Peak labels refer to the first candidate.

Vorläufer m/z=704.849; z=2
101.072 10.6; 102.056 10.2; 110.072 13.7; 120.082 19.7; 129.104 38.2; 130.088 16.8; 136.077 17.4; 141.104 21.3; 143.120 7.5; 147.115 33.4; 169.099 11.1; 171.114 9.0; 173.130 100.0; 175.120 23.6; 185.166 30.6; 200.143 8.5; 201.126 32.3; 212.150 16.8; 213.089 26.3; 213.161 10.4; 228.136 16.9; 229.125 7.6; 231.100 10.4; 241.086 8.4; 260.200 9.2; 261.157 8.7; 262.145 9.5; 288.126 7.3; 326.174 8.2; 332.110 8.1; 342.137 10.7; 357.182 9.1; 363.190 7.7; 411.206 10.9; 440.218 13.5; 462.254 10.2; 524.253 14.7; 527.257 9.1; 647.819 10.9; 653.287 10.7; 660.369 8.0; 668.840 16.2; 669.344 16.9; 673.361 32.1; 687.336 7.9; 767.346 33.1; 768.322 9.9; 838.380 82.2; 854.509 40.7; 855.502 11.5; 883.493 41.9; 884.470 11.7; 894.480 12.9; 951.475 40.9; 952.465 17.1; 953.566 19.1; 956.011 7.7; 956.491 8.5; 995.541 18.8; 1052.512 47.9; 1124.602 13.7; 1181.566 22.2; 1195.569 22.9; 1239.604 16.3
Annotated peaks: 175.120 (y1), 524.253 (y4), 653.287 (y5), 767.346 (y6), 838.380 (y7), 951.475 (y8), 1052.512 (y9), 1181.566 (y10), 647.819 (y11^2+), 228.136 (b3), 357.182 (b4), 440.218 (b5-H2O), 200.143 (a3), 102.056 (imm E), 120.082 (imm F)
Candidate sequences:
1. GGIETIANEFSDR - 99%
Molecular formula: C59H93N17O23; Calculated monoisotopic mass: 1407.6630 Da; Backbone bonds with an ion: 9 of 12; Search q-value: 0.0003; Taxon: Homo sapiens; Termini: one end was not made by the enzyme; Residues the ladder does not order: F10-D12

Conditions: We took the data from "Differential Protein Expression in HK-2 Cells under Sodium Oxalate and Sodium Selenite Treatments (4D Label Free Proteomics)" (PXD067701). The material is from Homo sapiens. Proteins were proteolysed with trypsin. The spectra come from Q Exactive, and fragmentation was by HCD.